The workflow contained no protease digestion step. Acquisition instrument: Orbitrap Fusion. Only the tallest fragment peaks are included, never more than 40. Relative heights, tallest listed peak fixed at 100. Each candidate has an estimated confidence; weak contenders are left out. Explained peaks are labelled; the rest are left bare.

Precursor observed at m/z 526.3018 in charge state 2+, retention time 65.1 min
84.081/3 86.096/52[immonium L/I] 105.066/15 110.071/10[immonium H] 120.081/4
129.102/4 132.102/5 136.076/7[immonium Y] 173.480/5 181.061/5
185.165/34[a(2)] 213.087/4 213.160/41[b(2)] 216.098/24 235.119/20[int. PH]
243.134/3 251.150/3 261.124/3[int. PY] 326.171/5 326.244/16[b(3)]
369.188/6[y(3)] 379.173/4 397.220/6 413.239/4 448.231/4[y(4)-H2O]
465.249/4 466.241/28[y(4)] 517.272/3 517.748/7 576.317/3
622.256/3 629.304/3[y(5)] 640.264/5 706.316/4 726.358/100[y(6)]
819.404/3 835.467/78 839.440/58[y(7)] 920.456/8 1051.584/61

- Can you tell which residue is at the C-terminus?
  Valine, symbol V.

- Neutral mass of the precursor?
  It is 1050.589 Da, since (m/z − 1.00728) × 2 gives that value.

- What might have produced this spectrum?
  - IVIPYPHNV: high, 99%